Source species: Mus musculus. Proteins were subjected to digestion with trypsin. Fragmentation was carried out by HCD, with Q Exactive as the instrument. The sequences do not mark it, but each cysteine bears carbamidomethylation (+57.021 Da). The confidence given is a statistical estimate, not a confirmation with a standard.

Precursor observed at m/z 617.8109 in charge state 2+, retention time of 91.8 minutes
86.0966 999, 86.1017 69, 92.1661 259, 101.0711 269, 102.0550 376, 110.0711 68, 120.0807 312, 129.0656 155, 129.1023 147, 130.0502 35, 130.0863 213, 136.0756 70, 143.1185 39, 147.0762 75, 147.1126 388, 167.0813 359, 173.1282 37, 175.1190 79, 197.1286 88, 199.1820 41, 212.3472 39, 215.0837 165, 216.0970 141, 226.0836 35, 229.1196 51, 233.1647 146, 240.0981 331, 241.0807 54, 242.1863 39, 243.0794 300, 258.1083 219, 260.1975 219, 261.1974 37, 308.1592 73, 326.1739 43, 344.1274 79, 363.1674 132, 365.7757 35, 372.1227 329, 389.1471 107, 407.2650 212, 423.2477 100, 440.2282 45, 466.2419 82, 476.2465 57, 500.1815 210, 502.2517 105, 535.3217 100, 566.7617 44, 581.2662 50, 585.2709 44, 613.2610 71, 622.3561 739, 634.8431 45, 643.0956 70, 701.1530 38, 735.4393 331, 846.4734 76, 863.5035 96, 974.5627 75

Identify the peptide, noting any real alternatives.
* [Gln->pyro-Glu]-QMEQISQFLK 0.99

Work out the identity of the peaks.
86.0966 [imm L/I], 101.0711 [imm Q], 102.0550 [imm E], 120.0807 [imm F], 129.1023 [y1-H2O+], 130.0863 [y1-NH3+], 147.1126 [y1+], 215.0837 [a2+], 216.0970 [int SQ], 240.0981 [int EQ-H2O], 242.1863 [y2-H2O+], 243.0794 [b2+], 258.1083 [int EQ], 260.1975 [y2+], 344.1274 [a3+], 363.1674 [int SQF], 372.1227 [b3+], 389.1471 [int MEQ], 407.2650 [y3+], 423.2477 [y7-H2O++], 476.2465 [int ISQF], 500.1815 [b4+], 535.3217 [y4+], 585.2709 [a5+], 613.2610 [b5+], 622.3561 [y5+], 735.4393 [y6+], 846.4734 [y7-NH3+], 863.5035 [y7+]